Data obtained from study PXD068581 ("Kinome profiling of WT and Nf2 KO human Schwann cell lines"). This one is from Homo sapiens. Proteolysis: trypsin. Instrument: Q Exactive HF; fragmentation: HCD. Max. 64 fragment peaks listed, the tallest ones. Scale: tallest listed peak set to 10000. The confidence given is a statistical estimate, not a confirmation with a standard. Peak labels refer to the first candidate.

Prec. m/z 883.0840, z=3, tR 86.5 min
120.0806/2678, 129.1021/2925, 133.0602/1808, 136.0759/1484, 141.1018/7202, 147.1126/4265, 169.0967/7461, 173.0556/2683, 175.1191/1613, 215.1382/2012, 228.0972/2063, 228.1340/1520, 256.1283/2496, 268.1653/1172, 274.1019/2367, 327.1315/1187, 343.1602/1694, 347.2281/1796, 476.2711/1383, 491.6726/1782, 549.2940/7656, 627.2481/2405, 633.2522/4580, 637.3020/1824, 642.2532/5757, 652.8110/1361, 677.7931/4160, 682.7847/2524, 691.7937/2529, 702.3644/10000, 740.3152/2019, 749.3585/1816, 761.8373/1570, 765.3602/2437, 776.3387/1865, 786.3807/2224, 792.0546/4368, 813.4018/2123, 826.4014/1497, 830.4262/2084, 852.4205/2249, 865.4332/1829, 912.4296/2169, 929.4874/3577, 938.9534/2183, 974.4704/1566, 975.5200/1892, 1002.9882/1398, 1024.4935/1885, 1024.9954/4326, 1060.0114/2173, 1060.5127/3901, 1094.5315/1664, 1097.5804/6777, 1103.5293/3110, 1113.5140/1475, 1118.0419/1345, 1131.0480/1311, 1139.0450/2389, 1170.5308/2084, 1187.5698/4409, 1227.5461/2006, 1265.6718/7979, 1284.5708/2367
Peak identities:
mz,ion
129.10,y1-H2O
147.11,y1
173.06,b2
256.13,int(PAS)
268.17,int(VPA)
274.10,b3
347.23,y3
476.27,y4
549.29,y10++
702.36,y6
792.05,y24+++
813.40,y7-NH3
830.43,y7
929.49,y8
1024.49,y20++
1025.00,y20++ 13C
1060.01,y21++
1060.51,y21++ 13C
1094.53,y22-H2O++
1097.58,y10
1103.53,y22++
1139.05,y23++
1187.57,y24++
1265.67,y12
Candidates, best first:
1) GDTPASATAGDTLSVPAPAVQPEESLK with a calcium ion in place of two protons (+37.947 Da) (unlocalised) (probable)
Source protein: Isoform 2 of MICOS complex subunit MIC60 (IMMT, Q16891-2); Observed mass: 2646.230 Da